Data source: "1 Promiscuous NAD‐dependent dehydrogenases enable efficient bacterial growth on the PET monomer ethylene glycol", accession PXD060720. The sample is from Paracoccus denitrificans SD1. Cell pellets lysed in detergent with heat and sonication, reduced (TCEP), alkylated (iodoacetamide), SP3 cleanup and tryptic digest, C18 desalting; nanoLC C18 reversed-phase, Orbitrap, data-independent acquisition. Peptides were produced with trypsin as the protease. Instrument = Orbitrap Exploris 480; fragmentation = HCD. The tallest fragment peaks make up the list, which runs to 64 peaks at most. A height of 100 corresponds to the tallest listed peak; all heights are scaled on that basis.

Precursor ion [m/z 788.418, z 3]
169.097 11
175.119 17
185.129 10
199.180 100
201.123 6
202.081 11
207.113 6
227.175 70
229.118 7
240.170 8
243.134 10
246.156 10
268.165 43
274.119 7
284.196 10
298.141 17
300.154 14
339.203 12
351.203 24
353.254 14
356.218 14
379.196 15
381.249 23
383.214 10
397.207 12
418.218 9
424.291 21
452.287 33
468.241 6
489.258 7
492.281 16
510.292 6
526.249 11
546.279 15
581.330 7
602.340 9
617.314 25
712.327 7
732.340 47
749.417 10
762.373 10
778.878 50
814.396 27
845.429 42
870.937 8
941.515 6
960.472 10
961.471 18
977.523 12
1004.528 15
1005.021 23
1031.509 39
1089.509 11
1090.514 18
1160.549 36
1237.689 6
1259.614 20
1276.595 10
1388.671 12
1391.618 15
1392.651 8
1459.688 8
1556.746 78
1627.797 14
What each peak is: y1 +R 175.119; y2 +A 246.156; y3 +H 383.214; y4 +Y 546.279; y5 +A 617.314; y6 +D 732.340; y7 +L 845.429; y8 +W 1031.509; y9 +E 1160.549; y10 +V 1259.614; y11 +E 1388.671; y12 +A 1459.688; y13 +P 1556.746; y13++ 778.878; y14 +A 1627.797; y14++ 814.396; y15++ +L 870.937; y18++ +PGL 1004.528; b2 +LI 227.175; b3 +E 356.218; b5 +PG 510.292; b5-H2O 492.281; a2 199.180; internal AP 169.097; internal EV-CO 201.123; internal EV 229.118; internal IE 243.134; internal PGL 268.165; internal GLL 284.196; internal PAE 298.141; internal PGLL 381.249; internal IEPG 397.207; internal PGLLA 452.287; internal PAEVE 526.249; internal PAEVEW 712.327; y18++ 13C 1005.021
Peptide candidates:
1. LIEPGLLAPAEVEWLDAYHAR (99%)
Modified residues: none
Chemical formula: C110H167N27O31
Matched intensity: 74%
Bond coverage: 18 of 20
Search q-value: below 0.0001
From protein: Peptidase M24 (Pden_2193, A1B441)
Protein's organism: Paracoccus denitrificans
Precursor neutral mass: 2362.232 Da
Stretches of unproven order: P4-G5
Likely co-fragmented peptide: ALDWEDGWLAGWR (2+), giving b2 185.129; b3 300.154; y3 418.218; y4 489.258; y5 602.340; y8 960.472; y9 1089.509